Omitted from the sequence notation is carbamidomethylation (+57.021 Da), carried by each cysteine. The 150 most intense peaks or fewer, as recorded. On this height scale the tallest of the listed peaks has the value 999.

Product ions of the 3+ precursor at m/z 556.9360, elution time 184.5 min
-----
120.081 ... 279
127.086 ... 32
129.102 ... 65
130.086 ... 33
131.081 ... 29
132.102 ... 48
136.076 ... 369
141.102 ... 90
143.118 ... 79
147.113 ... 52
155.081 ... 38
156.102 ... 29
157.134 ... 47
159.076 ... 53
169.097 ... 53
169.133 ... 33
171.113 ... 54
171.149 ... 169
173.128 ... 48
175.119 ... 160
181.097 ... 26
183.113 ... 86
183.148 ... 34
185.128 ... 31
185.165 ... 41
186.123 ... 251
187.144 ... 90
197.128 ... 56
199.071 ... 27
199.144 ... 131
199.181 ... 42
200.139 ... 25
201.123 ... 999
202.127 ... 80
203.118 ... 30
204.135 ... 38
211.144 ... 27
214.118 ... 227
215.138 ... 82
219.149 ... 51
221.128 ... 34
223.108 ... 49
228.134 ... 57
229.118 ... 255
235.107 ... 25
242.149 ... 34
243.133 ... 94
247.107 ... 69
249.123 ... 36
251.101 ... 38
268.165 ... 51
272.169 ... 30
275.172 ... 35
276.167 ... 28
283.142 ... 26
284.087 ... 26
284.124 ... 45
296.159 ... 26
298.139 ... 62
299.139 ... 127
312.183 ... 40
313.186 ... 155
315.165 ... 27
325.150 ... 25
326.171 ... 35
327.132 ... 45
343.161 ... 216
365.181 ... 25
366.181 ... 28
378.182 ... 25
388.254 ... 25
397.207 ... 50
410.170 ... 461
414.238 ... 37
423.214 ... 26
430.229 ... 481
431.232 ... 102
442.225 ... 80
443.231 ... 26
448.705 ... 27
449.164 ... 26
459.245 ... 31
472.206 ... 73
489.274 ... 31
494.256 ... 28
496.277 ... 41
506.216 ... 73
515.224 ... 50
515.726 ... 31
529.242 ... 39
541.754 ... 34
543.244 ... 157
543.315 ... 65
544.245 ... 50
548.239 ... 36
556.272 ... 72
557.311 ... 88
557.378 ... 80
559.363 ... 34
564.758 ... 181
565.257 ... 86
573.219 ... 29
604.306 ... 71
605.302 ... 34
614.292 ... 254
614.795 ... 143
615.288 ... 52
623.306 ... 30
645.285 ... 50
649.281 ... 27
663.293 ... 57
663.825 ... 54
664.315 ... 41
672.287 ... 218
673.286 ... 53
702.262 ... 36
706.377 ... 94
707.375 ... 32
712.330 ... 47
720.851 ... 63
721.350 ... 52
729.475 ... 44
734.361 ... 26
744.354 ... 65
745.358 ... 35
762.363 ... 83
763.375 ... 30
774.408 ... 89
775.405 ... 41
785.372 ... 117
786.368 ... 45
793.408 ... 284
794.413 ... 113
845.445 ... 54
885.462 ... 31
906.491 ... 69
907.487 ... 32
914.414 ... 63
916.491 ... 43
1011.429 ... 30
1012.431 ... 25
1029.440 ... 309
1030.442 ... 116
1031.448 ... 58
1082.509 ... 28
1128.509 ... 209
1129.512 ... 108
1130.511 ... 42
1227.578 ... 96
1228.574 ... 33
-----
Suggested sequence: DLNVVVS[+27.9949]ELEACHR - 90%
Modified residues: formylation on S7
Molecular formula: C69H113N21O25S
Calculated mass: 1667.7937 Da
Precursor error: -4.5 ppm
Explained intensity: 40%
Neutral mass: 1667.786 Da
Stretches of unproven order: D1-L2, C12-H13
Fragment ions: 175.119 (y(1)) | 201.123 (a(2)) | 202.127 (a(2) isotope) | 229.118 (b(2)) | 313.186 (internal NVV) | 315.165 (a(3)) | 325.150 (b(3)-H2O) | 343.161 (b(3)) | 442.225 (b(4)) | 443.231 (b(4) isotope) | 448.705 (y(7)-H2O 2+) | 472.206 (y(3)) | 506.216 (y(8)-H2O 2+) | 515.224 (y(8) 2+) | 515.726 (y(8) 2+ isotope) | 543.244 (y(4)) | 544.245 (y(4) isotope) | 564.758 (y(9) 2+) | 565.257 (y(9) 2+ isotope) | 614.292 (y(10) 2+) | 614.795 (y(10) 2+ isotope) | 663.825 (y(11) 2+) | 672.287 (y(5)) | 673.286 (y(5) isotope) | 712.330 (y(12)-NH3 2+) | 720.851 (y(12) 2+) | 721.350 (y(12) 2+ isotope) | 785.372 (y(6)) | 786.368 (y(6) isotope) | 914.414 (y(7)) | 1011.429 (y(8)-H2O) | 1012.431 (y(8)-H2O isotope) | 1029.440 (y(8)) | 1030.442 (y(8) isotope) | 1031.448 (y(8) 2nd isotope) | 1128.509 (y(9)) | 1129.512 (y(9) isotope) | 1130.511 (y(9) 2nd isotope) | 1227.578 (y(10)) | 1228.574 (y(10) isotope)

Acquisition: Experimental condition: organism: Synechococcus; treatment: cyanophage infection. The proteins underwent trypsin digestion. MS2 spectra: HCD, acquired on Q Exactive.